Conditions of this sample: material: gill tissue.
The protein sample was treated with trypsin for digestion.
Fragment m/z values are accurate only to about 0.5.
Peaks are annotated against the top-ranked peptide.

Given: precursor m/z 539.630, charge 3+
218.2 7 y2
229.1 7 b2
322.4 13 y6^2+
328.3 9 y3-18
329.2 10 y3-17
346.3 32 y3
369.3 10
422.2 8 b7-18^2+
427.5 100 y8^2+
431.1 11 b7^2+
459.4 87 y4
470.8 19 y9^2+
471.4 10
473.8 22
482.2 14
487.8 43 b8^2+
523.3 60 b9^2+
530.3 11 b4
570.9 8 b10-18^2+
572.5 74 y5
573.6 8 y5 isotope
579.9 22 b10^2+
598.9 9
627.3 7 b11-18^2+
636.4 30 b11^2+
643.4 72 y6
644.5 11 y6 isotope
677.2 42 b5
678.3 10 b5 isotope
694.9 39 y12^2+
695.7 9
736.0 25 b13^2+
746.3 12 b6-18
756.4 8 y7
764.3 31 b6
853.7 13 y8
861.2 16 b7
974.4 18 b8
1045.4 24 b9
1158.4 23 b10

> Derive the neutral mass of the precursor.
1615.868 Da, calculated as (m/z − 1.00728) × 3.

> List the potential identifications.
IDWDFSPLALLQAK
Probability correct: 99%
Next best: none

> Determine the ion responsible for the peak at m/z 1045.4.
m/z 1045.4, ion b9, the first 9 residues (IDWDFSPLA), charge 1+.

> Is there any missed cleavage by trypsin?
No missed cleavages.

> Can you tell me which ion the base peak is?
m/z 427.5 is labelled y8^2+, which refers to the last 8 residues (PLALLQAK), charge 2+.

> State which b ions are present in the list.
b2, b4, b5, b6, b7, b8, b9, b10, b11 and b13.